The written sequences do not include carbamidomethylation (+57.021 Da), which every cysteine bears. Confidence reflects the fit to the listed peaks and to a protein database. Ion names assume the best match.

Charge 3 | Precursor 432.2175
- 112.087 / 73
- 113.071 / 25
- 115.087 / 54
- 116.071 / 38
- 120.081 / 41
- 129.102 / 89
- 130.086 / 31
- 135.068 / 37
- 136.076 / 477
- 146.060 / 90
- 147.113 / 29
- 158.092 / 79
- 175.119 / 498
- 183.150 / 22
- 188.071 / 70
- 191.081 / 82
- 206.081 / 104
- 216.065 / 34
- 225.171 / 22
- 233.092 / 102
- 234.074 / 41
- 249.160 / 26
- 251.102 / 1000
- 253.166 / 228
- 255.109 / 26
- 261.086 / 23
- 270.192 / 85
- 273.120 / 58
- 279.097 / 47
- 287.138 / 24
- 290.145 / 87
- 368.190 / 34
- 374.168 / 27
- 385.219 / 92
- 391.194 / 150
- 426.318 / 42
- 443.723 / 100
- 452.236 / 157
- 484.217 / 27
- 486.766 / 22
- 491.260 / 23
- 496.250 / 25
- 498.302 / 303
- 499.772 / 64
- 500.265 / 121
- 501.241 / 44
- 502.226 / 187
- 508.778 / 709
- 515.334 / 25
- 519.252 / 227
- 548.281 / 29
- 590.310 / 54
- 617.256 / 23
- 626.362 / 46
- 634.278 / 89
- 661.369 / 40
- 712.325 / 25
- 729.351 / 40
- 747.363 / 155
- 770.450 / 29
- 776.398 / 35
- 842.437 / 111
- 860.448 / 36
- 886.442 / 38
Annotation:
| m/z | ion |
|---|---|
| 112.087 | imm. R-NH3 |
| 136.076 | imm. Y |
| 158.092 | y1-NH3 |
| 175.119 | y1 |
| 251.102 | a2 |
| 261.086 | b2-H2O |
| 270.192 | int(LR) |
| 273.120 | y2-NH3 |
| 279.097 | b2 |
| 290.145 | y2 |
| 374.168 | b3-H2O |
| 385.219 | int(RLD) |
| 391.194 | y3 |
| 443.723 | b7-H2O++ |
| 452.236 | y7++ |
| 498.302 | int(LRLD) |
| 499.772 | y8-H2O++ |
| 500.265 | y8-NH3++ |
| 501.241 | y4-H2O |
| 502.226 | y4-NH3 |
| 508.778 | y8++ |
| 519.252 | y4 |
| 548.281 | b4 |
| 590.310 | y9++ |
| 617.256 | y5-NH3 |
| 634.278 | y5 |
| 661.369 | b5 |
| 729.351 | y6-H2O |
| 747.363 | y6 |
| 776.398 | b6 |
| 886.442 | b7-H2O |
Interpretation: DYLRLDQTDR
Certainty: 99%
Also possible: none close
Modified residues: none
Chemical formula: C54H87N17O20
Intensity explained: 75%
Cleavages seen: 9 of 9
Observed mass: 1293.631 Da
Residues whose order the peaks leave open: none

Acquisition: Conditions of this sample: run type: standard. Fragmentation used: HCD. The peptides are synthetic standards.